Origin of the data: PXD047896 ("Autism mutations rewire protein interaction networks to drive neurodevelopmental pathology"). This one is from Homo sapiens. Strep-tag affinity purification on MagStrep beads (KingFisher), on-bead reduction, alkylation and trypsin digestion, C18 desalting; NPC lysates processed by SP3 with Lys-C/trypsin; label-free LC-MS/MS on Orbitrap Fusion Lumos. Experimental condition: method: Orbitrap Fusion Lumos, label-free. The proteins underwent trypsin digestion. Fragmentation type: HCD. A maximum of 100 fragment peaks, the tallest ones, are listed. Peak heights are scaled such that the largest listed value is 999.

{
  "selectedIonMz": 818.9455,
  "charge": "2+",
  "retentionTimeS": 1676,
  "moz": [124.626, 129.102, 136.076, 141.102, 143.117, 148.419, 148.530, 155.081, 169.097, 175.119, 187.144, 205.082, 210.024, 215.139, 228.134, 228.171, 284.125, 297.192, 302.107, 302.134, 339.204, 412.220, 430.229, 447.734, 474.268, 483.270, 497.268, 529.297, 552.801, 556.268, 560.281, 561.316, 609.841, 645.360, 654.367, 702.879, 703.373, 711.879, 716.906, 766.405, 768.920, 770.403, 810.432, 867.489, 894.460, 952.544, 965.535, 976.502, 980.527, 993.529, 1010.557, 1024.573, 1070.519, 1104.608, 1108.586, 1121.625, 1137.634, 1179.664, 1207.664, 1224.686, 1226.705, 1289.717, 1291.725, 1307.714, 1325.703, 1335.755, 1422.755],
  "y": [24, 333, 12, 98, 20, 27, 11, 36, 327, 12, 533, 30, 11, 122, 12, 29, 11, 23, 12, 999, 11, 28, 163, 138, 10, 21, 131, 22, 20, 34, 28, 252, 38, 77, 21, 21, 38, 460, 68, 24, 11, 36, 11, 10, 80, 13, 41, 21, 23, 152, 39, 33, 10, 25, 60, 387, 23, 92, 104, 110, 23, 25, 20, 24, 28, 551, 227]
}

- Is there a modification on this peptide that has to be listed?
  No, none.

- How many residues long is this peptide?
  The peptide has 15 residues.

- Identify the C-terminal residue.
  Aspartate (D).

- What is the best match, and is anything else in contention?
  - TLPGMNRPIQVKPAD: secure, 99%

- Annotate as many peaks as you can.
  141.10 is PA-CO internal | 155.08 is PG internal | 169.10 is PA internal | 187.14 is a2 | 205.08 is y2 | 215.14 is b2 | 228.13 is QV internal | 228.17 is VK internal | 284.13 is y3-H2O | 297.19 is KPA internal | 302.13 is y3 | 339.20 is PIQ internal | 412.22 is y4-H2O | 430.23 is y4 | 529.30 is y5 | 556.27 is PGMNR internal | 702.88 is y13-H2O++ | 703.37 is y13-NH3++ | 711.88 is y13++ | 716.91 is b13++ | 770.40 is b7 | 810.43 is parent-NH3++ | 867.49 is y8 | 952.54 is a9 | 980.53 is b9 | 1108.59 is b10 | 1137.63 is y10 | 1179.66 is a11 | 1207.66 is b11 | 1325.70 is y12 | 1335.76 is b12 | 1422.76 is y13